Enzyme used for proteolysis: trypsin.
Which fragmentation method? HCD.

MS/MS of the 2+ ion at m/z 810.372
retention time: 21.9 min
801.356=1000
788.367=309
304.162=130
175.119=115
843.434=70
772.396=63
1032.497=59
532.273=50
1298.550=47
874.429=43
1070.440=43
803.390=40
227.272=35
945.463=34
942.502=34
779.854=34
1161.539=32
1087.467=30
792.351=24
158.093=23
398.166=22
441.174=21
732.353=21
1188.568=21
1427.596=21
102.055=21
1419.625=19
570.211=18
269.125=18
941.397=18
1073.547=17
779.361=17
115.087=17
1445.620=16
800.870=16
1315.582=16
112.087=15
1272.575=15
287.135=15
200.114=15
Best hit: TSDGADMVAPSGEGAVR
How sure: 90%
PTMs: none
Matched intensity: 15%
Cleavages seen: 6 of 16
Residues whose order the peaks leave open: T1-A5, P10-V16
Peak assignments: y1 +R 175.12 | y8 772.40 | y9 +A 843.43 | y10 +V 942.50 | y11 +M 1073.55 | y12 +D 1188.57 | b16 1445.62 | y1-NH3 158.09 | E immonium 102.06 | R-NH3 immonium 112.09